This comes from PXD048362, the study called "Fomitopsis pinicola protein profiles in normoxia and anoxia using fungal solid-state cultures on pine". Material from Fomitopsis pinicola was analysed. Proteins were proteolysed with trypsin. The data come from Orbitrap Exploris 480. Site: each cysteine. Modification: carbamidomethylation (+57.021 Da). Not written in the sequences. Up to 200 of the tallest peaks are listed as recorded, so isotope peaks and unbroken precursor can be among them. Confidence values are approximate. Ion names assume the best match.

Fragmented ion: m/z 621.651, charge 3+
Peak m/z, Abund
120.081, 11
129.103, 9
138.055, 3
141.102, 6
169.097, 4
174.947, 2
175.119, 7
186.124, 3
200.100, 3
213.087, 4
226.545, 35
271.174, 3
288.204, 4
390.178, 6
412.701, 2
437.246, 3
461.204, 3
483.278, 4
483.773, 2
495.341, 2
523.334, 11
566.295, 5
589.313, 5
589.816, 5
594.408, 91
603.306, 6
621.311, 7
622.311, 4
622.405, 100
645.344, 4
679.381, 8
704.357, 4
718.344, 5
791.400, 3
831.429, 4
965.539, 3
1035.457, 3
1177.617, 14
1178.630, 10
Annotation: 175.119 = y1 +R, 437.246 = y3 +VY, 566.295 = y4 +E, 679.381 = y5 +I, 965.539 = y8 +TGK, 483.278 = y8++, 1177.617 = y10 +PD, 589.313 = y10++, 169.097 = b2 +PA, 141.102 = a2, 390.178 = internal QNF, 120.081 = immonium F, 589.816 = y10++ isotope, 1178.630 = y10 isotope
Top hit: PAQNFQPDTGKIEVYR
Confidence in the match: 90%
Modified residues: none; Calculated mass: 1861.9323 Da; Intensity explained: 22%; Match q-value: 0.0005; Stretches of unproven order: P1-A2, Q3-Q6, P7-D8, T9-K11, V14-Y15